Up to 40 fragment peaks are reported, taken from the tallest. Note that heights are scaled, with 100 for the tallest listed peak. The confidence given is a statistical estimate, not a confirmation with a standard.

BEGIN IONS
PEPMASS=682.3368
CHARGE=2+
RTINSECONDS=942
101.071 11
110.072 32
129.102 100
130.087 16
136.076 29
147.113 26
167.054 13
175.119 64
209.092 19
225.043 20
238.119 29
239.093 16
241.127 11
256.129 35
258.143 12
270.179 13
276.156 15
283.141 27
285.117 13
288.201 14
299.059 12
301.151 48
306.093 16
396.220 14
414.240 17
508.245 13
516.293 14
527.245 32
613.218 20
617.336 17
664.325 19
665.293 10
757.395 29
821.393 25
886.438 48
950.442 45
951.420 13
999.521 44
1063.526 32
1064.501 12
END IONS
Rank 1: (cam)-DKIEGM(ox)TGANVR, 40% / DK(cam)IEGM(ox)TGANVR, 20% / D(cam)KIEGM(ox)TGANVR, 10% / another sequence or form, 30%
Positional isomers that this scan does not fully resolve.
Neutral mass: 1362.659 Da
Annotation under the best match: y(1) = 175.119, y(5) = 516.293, y(6) = 617.336, y(8) = 821.393, y(9) = 950.442, y(10) = 1063.526, b(2) = 301.151, b(3) = 414.240, y(8)-CH4SO = 757.395, y(9)-CH4SO = 886.438, y(10)-CH4SO = 999.521, b(2)-H2O = 283.141, b(3)-H2O = 396.220

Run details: The biological source of the sample is Arabidopsis thaliana. The sample: material: 7-day-old seedling lysate. Digestion of the proteins employed trypsin. Measured on Q Exactive HF-X.